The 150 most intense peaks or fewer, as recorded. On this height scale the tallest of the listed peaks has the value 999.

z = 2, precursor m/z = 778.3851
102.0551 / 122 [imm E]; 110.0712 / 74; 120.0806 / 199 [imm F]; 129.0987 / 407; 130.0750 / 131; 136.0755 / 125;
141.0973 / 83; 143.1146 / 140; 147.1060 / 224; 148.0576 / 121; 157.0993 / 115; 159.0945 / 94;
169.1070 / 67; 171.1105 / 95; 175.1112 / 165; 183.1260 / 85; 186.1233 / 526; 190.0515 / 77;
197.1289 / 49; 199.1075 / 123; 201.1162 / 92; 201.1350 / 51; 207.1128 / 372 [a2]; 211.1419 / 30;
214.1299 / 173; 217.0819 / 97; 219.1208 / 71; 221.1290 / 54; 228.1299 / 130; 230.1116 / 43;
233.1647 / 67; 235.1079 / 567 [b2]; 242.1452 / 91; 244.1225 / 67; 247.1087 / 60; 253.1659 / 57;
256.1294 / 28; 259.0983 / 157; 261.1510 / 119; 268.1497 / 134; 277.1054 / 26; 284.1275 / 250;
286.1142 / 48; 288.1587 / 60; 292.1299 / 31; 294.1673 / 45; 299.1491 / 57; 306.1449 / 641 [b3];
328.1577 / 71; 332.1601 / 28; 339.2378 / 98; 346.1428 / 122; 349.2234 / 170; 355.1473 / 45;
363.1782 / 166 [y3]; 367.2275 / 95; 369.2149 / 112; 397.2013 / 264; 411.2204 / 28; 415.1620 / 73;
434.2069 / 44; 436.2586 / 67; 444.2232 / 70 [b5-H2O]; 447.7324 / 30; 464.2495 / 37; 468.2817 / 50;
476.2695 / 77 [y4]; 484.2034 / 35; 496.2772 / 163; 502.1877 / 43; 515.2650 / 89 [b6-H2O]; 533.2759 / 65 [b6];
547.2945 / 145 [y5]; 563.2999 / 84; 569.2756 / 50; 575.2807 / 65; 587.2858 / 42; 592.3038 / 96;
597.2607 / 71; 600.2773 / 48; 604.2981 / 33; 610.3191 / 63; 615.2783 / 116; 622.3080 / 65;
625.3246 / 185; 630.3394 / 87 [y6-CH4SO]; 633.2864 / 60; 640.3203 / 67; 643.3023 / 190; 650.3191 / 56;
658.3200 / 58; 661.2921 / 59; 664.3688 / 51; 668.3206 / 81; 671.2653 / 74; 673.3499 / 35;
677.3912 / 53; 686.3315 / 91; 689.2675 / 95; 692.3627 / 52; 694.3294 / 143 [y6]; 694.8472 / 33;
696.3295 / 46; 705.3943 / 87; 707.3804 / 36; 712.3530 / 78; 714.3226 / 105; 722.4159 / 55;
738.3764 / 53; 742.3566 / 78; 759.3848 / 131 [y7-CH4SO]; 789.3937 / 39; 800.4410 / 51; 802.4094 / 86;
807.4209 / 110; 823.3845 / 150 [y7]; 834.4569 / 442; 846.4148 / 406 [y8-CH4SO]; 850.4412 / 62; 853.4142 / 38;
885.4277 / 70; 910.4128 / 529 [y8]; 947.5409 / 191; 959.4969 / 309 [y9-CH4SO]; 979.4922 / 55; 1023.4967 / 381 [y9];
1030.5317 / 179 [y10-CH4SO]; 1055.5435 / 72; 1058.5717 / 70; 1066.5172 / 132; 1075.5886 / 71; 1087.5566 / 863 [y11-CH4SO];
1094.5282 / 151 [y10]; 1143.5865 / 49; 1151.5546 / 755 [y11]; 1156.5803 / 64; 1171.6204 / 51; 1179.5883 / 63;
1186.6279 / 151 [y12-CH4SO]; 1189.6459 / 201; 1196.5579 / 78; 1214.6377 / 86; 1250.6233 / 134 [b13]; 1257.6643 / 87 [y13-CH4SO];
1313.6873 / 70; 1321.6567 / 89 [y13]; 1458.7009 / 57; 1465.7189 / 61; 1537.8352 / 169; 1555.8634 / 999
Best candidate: SFAVGALSEM(+15.99)ALGMR [0.98]
Modified residues: oxidation on M10; Elemental formula: C66H110N18O21S2; Calculated mass: 1554.7534 Da; Precursor mass error: +1.4 ppm; Intensity explained: 37%; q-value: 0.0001; Precursor neutral mass: 1554.756 Da; Residues the ladder does not order: S1-F2, M14-R15

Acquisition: Protease used: trypsin.